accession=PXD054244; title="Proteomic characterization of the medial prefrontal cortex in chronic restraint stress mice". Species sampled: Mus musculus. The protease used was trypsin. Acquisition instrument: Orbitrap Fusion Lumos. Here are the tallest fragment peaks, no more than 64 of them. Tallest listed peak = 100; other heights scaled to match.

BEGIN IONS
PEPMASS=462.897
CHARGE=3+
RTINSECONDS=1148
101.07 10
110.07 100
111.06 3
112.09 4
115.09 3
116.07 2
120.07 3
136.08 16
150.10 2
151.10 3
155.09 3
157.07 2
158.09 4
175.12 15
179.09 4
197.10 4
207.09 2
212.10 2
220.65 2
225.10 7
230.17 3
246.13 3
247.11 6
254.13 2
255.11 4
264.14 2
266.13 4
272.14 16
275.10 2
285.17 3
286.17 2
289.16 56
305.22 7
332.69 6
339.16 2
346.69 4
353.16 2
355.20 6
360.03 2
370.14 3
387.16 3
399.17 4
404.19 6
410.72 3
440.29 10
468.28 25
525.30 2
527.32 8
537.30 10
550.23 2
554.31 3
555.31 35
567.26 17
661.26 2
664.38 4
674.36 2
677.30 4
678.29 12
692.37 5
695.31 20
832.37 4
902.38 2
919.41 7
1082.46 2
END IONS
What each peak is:
- imm Q, 101.07
- imm H, 110.07
- imm R-NH3, 112.09
- imm Y, 136.08
- y1-NH3, 158.09
- y1, 175.12
- internal SH-CO, 197.10
- internal SH-H2O, 207.09
- internal SH, 225.10
- internal HQ, 266.13
- y2-NH3, 272.14
- y2, 289.16
- intact tag, 305.22
- y5-H2O++, 339.16
- b3++, 346.69
- internal SHQ, 353.16
- y3-NH3, 387.16
- y3, 404.19
- b4++, 410.72
- a1, 440.29
- b1, 468.28
- a2, 527.32
- b2-H2O, 537.30
- y4-NH3, 550.23
- b2, 555.31
- y4, 567.26
- a3, 664.38
- b3-H2O, 674.36
- y5-H2O, 677.30
- y5-NH3, 678.29
- b3, 692.37
- y5, 695.31
- y6, 832.37
- y7-NH3, 902.38
- y7, 919.41
Best match: [TMTpro]-YSHQYDNR
Estimated confidence: near certain, 99%
Mods: a TMTpro tag on the N-terminus
Molecular formula: C54[13C]7H88N16[15N]2O19
Theoretical neutral mass: 1385.6649 Da
Share of listed intensity explained: 84%
Backbone bonds with an ion: 7 of 7
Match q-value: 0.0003
Precursor neutral mass: 1385.669 Da